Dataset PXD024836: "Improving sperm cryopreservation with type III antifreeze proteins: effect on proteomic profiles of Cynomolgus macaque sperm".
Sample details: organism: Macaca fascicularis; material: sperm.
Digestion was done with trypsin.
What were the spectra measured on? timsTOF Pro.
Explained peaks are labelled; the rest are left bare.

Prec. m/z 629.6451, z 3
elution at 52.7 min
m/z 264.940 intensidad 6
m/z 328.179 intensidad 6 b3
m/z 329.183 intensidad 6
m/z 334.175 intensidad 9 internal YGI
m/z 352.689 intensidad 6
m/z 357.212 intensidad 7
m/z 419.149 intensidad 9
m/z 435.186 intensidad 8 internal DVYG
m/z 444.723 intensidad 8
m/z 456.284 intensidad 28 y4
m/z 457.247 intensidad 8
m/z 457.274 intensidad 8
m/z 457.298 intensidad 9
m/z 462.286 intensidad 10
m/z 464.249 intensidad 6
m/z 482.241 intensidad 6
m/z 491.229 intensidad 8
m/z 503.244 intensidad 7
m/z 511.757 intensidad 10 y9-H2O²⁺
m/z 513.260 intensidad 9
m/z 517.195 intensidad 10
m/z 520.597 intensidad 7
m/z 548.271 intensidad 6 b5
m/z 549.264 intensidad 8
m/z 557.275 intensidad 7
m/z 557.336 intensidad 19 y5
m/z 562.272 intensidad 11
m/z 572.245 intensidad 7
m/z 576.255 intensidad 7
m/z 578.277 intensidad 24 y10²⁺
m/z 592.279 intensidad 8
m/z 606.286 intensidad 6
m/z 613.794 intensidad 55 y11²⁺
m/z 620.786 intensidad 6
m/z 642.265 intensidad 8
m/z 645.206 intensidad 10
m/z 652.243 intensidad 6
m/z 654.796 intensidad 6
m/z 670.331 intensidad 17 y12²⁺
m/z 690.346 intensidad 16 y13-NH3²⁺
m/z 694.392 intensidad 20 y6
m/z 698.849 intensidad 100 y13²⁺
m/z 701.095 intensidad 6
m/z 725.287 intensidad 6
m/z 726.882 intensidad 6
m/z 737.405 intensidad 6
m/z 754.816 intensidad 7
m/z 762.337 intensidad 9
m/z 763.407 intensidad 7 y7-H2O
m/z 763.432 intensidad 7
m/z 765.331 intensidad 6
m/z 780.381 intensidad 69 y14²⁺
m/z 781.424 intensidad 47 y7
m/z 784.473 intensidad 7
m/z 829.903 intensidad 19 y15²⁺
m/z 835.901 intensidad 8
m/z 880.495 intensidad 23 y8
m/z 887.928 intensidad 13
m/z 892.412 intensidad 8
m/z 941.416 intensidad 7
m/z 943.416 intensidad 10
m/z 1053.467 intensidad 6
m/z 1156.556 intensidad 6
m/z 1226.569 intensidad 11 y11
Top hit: LDVYGIADC(+57.02)VSHTPALR [0.99]
PTMs: carbamidomethylation on C9 | Chemical formula: C82H131N23O26S | Theoretical neutral mass: 1885.9356 Da | Intensity explained: 60% | Bonds covered: 11 of 16 | Neutral mass: 1885.913 Da | Residues the ladder does not order: L1-D2, D8-C9, P14-R17